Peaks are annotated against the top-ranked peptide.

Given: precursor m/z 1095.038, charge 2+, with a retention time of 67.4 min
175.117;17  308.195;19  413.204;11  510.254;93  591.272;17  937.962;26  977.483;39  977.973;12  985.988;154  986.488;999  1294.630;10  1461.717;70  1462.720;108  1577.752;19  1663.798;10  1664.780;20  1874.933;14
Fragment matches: 175.12 is y1 +R, 591.27 is y5, 1461.72 is y14, 985.99 is y19²⁺, 977.48 is y19-NH3²⁺, 1462.72 is y14 iso1
Best match: FAPPLSDPASNSSLTITEADR (90%)
Modifications: none; Calculated mass: 2188.0648 Da; Observed mass: 2188.061 Da

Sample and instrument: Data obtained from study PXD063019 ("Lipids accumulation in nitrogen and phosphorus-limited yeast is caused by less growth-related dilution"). Species in the dataset: Yarrowia lipolytica and Rhodotorula toruloides. The sample: strain: IFO0880; material: cells; method: label-free data-dependent acquisition, Orbitrap Fusion Lumos. Proteins were subjected to digestion with trypsin. The fragmentation method was HCD.